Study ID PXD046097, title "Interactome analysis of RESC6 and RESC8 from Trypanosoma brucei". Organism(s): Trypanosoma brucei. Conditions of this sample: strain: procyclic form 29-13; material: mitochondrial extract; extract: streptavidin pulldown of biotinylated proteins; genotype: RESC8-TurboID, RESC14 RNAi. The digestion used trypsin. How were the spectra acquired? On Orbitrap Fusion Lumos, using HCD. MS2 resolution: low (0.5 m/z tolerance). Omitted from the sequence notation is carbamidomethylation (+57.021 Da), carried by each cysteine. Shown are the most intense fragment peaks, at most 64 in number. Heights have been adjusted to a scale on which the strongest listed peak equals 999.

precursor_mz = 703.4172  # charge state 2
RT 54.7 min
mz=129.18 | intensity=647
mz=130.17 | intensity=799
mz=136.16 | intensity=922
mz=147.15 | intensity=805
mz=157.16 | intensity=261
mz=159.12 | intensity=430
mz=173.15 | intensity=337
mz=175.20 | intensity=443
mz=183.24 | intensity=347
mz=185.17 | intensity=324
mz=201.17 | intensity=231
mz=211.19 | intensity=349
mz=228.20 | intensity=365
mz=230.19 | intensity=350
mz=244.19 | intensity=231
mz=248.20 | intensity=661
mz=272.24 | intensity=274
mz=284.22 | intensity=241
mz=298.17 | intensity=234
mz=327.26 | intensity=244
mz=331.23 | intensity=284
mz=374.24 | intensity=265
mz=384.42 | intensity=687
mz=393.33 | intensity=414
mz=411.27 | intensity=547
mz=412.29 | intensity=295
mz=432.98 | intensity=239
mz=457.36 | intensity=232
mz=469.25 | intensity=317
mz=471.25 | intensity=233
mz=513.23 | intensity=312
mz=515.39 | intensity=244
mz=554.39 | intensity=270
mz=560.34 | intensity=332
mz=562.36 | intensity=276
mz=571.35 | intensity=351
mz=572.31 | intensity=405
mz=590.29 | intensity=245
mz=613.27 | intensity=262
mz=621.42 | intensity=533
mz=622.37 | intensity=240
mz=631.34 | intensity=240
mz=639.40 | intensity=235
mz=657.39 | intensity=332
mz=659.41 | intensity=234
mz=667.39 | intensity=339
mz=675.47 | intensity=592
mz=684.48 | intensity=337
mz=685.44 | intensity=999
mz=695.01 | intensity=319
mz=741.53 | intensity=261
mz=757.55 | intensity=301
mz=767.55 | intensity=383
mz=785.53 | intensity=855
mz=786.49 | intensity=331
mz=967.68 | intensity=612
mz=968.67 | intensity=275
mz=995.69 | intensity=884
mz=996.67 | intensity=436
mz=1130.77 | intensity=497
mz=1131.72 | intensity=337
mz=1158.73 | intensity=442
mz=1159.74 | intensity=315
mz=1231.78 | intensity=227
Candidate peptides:
  RGLPFITPLYTK	near certain
Theoretical neutral mass: 1404.8129 Da | Mass error: +4.9 ppm | Backbone bonds with an ion: 7 of 11
Fragment annotation:
mz=129.18 | intensity=647 | annotation=a1
mz=130.17 | intensity=799 | annotation=?
mz=136.16 | intensity=922 | annotation=imm Y
mz=147.15 | intensity=805 | annotation=y1
mz=157.16 | intensity=261 | annotation=?
mz=159.12 | intensity=430 | annotation=?
mz=173.15 | intensity=337 | annotation=?
mz=175.20 | intensity=443 | annotation=?
mz=183.24 | intensity=347 | annotation=?
mz=185.17 | intensity=324 | annotation=?
mz=201.17 | intensity=231 | annotation=?
mz=211.19 | intensity=349 | annotation=?
mz=228.20 | intensity=365 | annotation=?
mz=230.19 | intensity=350 | annotation=?
mz=244.19 | intensity=231 | annotation=?
mz=248.20 | intensity=661 | annotation=y2
mz=272.24 | intensity=274 | annotation=?
mz=284.22 | intensity=241 | annotation=?
mz=298.17 | intensity=234 | annotation=?
mz=327.26 | intensity=244 | annotation=b3
mz=331.23 | intensity=284 | annotation=?
mz=374.24 | intensity=265 | annotation=?
mz=384.42 | intensity=687 | annotation=?
mz=393.33 | intensity=414 | annotation=?
mz=411.27 | intensity=547 | annotation=y3
mz=412.29 | intensity=295 | annotation=?
mz=432.98 | intensity=239 | annotation=?
mz=457.36 | intensity=232 | annotation=?
mz=469.25 | intensity=317 | annotation=?
mz=471.25 | intensity=233 | annotation=?
mz=513.23 | intensity=312 | annotation=?
mz=515.39 | intensity=244 | annotation=?
mz=554.39 | intensity=270 | annotation=b5-NH3
mz=560.34 | intensity=332 | annotation=?
mz=562.36 | intensity=276 | annotation=?
mz=571.35 | intensity=351 | annotation=b5
mz=572.31 | intensity=405 | annotation=?
mz=590.29 | intensity=245 | annotation=?
mz=613.27 | intensity=262 | annotation=?
mz=621.42 | intensity=533 | annotation=y5
mz=622.37 | intensity=240 | annotation=y5 13C
mz=631.34 | intensity=240 | annotation=?
mz=639.40 | intensity=235 | annotation=?
mz=657.39 | intensity=332 | annotation=?
mz=659.41 | intensity=234 | annotation=?
mz=667.39 | intensity=339 | annotation=?
mz=675.47 | intensity=592 | annotation=?
mz=684.48 | intensity=337 | annotation=b6
mz=685.44 | intensity=999 | annotation=?
mz=695.01 | intensity=319 | annotation=?
mz=741.53 | intensity=261 | annotation=?
mz=757.55 | intensity=301 | annotation=?
mz=767.55 | intensity=383 | annotation=?
mz=785.53 | intensity=855 | annotation=b7
mz=786.49 | intensity=331 | annotation=b7 13C
mz=967.68 | intensity=612 | annotation=?
mz=968.67 | intensity=275 | annotation=?
mz=995.69 | intensity=884 | annotation=b9
mz=996.67 | intensity=436 | annotation=b9 13C
mz=1130.77 | intensity=497 | annotation=?
mz=1131.72 | intensity=337 | annotation=?
mz=1158.73 | intensity=442 | annotation=b10
mz=1159.74 | intensity=315 | annotation=b10 13C
mz=1231.78 | intensity=227 | annotation=y11-H2O or a11